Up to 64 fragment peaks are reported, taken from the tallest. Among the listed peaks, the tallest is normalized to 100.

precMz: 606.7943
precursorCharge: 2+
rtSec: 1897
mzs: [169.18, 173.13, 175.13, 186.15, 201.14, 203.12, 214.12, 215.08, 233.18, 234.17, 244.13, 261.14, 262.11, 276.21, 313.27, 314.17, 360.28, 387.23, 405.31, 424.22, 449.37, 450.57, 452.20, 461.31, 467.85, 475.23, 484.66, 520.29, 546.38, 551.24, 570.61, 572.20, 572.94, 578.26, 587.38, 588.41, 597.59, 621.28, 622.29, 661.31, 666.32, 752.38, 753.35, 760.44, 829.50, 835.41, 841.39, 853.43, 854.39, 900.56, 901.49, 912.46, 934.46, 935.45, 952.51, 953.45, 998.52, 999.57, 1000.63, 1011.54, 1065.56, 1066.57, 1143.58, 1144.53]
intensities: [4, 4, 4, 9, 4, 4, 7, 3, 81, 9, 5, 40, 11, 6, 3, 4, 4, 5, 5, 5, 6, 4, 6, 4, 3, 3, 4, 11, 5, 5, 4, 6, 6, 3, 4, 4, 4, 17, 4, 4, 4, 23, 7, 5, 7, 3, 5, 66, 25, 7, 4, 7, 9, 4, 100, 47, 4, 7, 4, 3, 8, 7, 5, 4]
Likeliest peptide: FIVTMTDEEK (99%)
Modifications: none | Calculated monoisotopic mass: 1211.5744 Da | Precursor mass error: -0.3 ppm | Intensity explained: 68% | Bond coverage: 9 of 9 | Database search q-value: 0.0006
Peak annotations:
| m/z | ion |
|---|---|
| 952.51 | y8 |
| 233.18 | a2 |
| 853.43 | y7 |
| 953.45 | y8 isotope |
| 261.14 | b2 |
| 854.39 | y7 isotope |
| 752.38 | y6 |
| 621.28 | y5 |
| 520.29 | y4 |
| 934.46 | y8-18 |
| 1065.56 | y9 |
| 753.35 | y6 isotope |
| 1066.57 | b9 |
| 276.21 | y2 |
| 387.23 | y3-18 |
| 405.31 | y3 |
| 360.28 | b3 |
| 622.29 | y5 isotope |
| 461.31 | b4 |
| 835.41 | y7-18 |

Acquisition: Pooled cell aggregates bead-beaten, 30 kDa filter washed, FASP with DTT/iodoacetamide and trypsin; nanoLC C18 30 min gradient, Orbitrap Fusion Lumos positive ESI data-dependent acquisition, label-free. Sample details: organism: enrichment culture (Acetobacterium wieringae and Comamonas sp.); material: cells; medium: H2/bicarbonate minimal medium; treatment: isoprene; time: 10 days. The digest was prepared with trypsin. Fragmentation was carried out by HCD, with Orbitrap Fusion Lumos as the instrument. Low-resolution MS/MS; allow 0.5 m/z on fragment masses.